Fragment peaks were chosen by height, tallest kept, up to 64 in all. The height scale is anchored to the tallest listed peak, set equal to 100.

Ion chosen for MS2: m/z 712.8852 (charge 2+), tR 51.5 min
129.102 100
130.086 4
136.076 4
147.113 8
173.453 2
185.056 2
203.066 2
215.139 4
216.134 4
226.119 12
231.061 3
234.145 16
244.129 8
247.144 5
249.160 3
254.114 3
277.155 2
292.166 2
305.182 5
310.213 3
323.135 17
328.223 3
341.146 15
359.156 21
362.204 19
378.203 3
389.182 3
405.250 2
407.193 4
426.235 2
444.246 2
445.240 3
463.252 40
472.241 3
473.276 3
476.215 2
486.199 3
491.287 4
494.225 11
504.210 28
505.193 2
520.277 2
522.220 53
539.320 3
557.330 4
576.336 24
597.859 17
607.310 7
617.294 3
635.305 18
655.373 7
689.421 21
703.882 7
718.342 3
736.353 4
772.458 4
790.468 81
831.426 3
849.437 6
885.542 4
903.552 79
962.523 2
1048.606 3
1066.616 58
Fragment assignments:
- 129.102: y1-H2O+
- 130.086: y1-NH3+
- 136.076: Imm-Y
- 147.113: y1+
- 203.066: a2+
- 215.139: internal IT
- 216.134: y2-H2O+
- 231.061: b2+
- 234.145: y2+
- 244.129: internal DK
- 249.160: internal YI-CO
- 277.155: internal YI
- 292.166: internal KY
- 305.182: y3+
- 310.213: internal ITL-H2O
- 328.223: internal ITL
- 341.146: b3-H2O+
- 359.156: b3+
- 362.204: y4+
- 378.203: internal YIT
- 405.250: internal KYI
- 407.193: internal DKY
- 445.240: y5-H2O+
- 463.252: y5+
- 491.287: internal YITL
- 494.225: a4+
- 504.210: b4-H2O+
- 505.193: b4-NH3+
- 520.277: internal DKYI
- 522.220: b4+
- 576.336: y6+
- 597.859: y11++
- 607.310: a5+
- 617.294: b5-H2O+
- 635.305: b5+
- 655.373: y12++
- 689.421: y7+
- 703.882: prec-H2O++
- 718.342: b6-H2O+
- 736.353: b6+
- 772.458: y8-H2O+
- 790.468: y8+
- 831.426: b7-H2O+
- 849.437: b7+
- 885.542: y9-H2O+
- 903.552: y9+
- 962.523: b8+
- 1048.606: y10-H2O+
- 1066.616: y10+
Putative peptide: DDKYITLITGASK (prob. 0.99)
Modifications: none | Molecular formula: C63H105N15O22 | Precursor error: -0.0 ppm | Backbone bonds with an ion: 12 of 12 | From protein: YkgG-like protein (SMUL_1317, A0AA86DXW8) | Taxon: Sulfurospirillum multivorans | Precursor neutral mass: 1423.756 Da | Stretches of unproven order: none

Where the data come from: Species in the dataset: Sulfurospirillum multivorans and Sulfurospirillum cavolei NBRC 109482. Sample details: material: cells; extract: crude extract, short SDS gel cleanup. The enzyme used for digestion was trypsin. Peptides were fragmented with HCD and the spectra were recorded on Orbitrap Fusion.